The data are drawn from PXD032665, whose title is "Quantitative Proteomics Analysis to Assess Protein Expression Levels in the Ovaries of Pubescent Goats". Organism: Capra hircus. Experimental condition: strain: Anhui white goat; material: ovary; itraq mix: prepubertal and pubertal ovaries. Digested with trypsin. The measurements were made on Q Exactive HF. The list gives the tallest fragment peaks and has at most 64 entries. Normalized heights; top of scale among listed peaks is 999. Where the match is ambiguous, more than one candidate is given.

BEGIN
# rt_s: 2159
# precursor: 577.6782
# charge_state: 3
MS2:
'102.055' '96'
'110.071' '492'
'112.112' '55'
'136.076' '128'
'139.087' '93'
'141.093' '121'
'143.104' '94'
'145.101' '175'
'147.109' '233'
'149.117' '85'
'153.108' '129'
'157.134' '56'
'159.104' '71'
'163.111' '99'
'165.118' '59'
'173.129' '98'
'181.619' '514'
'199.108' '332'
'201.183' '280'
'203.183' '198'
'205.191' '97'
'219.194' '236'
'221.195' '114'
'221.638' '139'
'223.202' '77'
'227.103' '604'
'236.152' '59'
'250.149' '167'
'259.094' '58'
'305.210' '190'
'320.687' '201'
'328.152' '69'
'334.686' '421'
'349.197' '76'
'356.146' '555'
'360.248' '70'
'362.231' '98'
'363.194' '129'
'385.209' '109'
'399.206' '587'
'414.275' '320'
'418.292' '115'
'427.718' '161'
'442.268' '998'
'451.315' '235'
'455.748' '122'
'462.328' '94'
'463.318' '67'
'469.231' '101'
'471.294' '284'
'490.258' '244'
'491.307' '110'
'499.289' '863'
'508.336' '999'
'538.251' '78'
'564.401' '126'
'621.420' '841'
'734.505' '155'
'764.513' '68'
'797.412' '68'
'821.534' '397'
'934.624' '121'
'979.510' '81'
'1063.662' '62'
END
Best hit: no peptide assigned